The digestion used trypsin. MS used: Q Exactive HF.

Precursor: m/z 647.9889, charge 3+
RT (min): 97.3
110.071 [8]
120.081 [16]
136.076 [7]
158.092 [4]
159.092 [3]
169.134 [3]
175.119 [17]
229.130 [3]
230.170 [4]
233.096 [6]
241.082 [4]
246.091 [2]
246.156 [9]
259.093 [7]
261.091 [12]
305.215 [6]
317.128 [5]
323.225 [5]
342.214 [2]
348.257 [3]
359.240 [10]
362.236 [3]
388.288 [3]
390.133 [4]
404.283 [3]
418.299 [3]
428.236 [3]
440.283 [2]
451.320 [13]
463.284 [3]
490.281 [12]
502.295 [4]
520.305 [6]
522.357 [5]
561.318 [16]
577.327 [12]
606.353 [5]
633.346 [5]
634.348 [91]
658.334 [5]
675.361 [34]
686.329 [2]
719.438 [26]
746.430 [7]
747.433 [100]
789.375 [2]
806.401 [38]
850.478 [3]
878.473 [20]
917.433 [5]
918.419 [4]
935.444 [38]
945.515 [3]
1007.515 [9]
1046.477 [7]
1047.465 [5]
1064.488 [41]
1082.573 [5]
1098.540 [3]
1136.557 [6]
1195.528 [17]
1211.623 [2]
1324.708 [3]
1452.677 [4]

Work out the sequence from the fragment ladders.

With a charge of 3+, the precursor at m/z 647.9889 amounts to 1940.945 Da as a neutral molecule.

Beginning at water plus a proton (19.018), read the y ions from the C-terminus:
y1 175.119: +156.101 = R
y2 246.156: +71.037 = A
y3 359.240: +113.084 = L/I
y4 490.281: +131.041 = M
y5 561.318: +71.037 = A
y6 675.361: +114.043 = N
y7 806.401: +131.040 = M
y8 935.444: +129.043 = E
y9 1064.488: +129.044 = E
y10 1195.528: +131.040 = M
MH+ exceeds the last y ion by 746.42, corresponding to a stretch that the mass alone does not identify

b series read N-terminus first; origin at a proton (1.007):
b1 362.236: +361.229 = G with the terminal +304.21
b2 463.284: +101.048 = T
b3 520.305: +57.021 = G
b4 577.327: +57.022 = G
b5 634.348: +57.021 = G
b6 747.433: +113.085 = L/I
b7 878.473: +131.040 = M
b8 1007.515: +129.042 = E
b9 1136.557: +129.042 = E
b? 1452.677: +316.120 = possibly C(+57.02) + R

The peptide matched here is [TMTpro]-GTGGGLMEEMNAMLAR; its mass is calculated as 1940.944 Da. These steps cannot tell L from I.

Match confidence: near certain, 99%
Peak assignments: [(158.09, "y1-17"), (175.12, "y1"), (229.13, "y2-17"), (233.10, "internal ME-28"), (241.08, "internal EE-18"), (246.09, "internal MN"), (246.16, "y2"), (259.09, "internal EE"), (261.09, "internal ME"), (305.22, "intact tag"), (317.13, "internal MNA"), (342.21, "y3-17"), (359.24, "y3"), (362.24, "b1"), (390.13, "internal MEE"), (463.28, "b2"), (490.28, "y4"), (502.30, "b3-18"), (520.31, "b3"), (561.32, "y5"), (577.33, "b4"), (606.35, "a5"), (634.35, "b5"), (658.33, "y6-17"), (675.36, "y6"), (719.44, "a6"), (747.43, "b6"), (789.38, "y7-17"), (806.40, "y7"), (850.48, "a7"), (878.47, "b7"), (917.43, "y8-18"), (918.42, "y8-17"), (935.44, "y8"), (1007.52, "b8"), (1046.48, "y9-18"), (1047.47, "y9-17"), (1064.49, "y9"), (1136.56, "b9"), (1195.53, "y10"), (1452.68, "b12")]